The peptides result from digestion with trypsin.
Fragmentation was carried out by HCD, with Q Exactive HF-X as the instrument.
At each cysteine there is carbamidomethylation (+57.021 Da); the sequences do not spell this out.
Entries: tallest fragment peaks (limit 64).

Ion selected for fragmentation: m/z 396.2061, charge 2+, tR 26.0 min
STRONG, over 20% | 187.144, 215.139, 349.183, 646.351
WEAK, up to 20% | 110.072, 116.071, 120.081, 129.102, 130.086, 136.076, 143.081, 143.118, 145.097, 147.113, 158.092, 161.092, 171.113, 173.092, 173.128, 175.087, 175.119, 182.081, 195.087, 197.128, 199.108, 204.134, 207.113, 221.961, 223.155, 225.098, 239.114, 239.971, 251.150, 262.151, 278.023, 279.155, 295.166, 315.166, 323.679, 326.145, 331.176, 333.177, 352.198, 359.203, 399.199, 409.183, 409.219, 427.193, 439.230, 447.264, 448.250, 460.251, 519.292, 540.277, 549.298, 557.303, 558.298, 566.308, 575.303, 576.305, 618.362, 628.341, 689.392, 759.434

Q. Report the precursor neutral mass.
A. In daltons, 790.398, from (m/z − 1.00728) × 2.

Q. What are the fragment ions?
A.
ion	m/z
y1+	175.12
y3+	359.20
y4+	460.25
y5+	557.30
y5++	279.16
y1-NH3+	158.09
y5-NH3+	540.28
a2+	207.11
F immonium	120.08

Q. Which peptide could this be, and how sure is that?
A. SFPTSPR
ID confidence: 95%
Probable co-eluting peptide: TSTHIPTVSSR, 3+, precursor 395.88. Ions: y2+ 262.15, y3+ 349.18, b4+ 427.19, y4+ 448.25, y5+ 549.30, y6+ 646.35, y7+ 759.43